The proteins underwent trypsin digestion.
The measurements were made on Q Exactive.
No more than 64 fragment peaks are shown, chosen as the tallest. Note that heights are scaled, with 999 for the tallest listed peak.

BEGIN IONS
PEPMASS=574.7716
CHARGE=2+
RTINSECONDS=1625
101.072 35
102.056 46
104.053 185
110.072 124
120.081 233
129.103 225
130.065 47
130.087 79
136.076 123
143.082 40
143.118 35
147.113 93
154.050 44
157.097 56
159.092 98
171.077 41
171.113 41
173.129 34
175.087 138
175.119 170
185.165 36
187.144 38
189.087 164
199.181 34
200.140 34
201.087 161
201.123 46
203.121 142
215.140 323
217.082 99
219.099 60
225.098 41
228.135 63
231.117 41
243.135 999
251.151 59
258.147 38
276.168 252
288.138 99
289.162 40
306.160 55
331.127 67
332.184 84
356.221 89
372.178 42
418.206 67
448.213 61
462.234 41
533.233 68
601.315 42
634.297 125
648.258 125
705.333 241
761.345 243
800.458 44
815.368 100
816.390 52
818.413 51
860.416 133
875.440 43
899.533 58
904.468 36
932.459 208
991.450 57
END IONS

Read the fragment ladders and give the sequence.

Precursor: m/z 574.7716; charge: 2+; neutral mass: 1147.529 Da.

Start at 19.018 (water plus a proton) and follow the y series from the C-terminus:
y1 175.119: +156.101 = R
y2 276.168: +101.049 = T
y4 448.213: +172.045 = maybe D + G; order not shown
y5 634.297: +186.084 = W
y6 705.333: +71.036 = A
y7 818.413: +113.080 = L/I
y8 875.440: +57.027 = G
y9 932.459: +57.019 = G
From the final y ion to the full peptide (MH+): 216.08 = maybe D + T, or E + S; order not shown

b ladder from the N-terminus, baseline proton = 1.007:
b2 217.082: +216.075 = maybe D + T, or E + S; order not shown
b? 331.127: +114.045 = maybe N, or G + G

Putting the steps together: {216.075}GGLAW{172.045}TR. This is not a full sequence. I and L are not distinguished.

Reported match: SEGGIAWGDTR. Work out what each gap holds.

- SE: calculated 216.075, observed 216.075
- GD: calculated 172.048, observed 172.045
Whole peptide: calculated 1147.526 Da, measured 1147.529.

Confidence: 99%
Matched peaks:
ion	m/z
E immonium	102.056
W immonium	159.092
y1	175.119
a2	189.087
b2	217.082
int GGI	228.135
y2	276.168
b4	331.127
y4	448.213
y5	634.297
y6	705.333
y7	818.413
y8	875.440
y9	932.459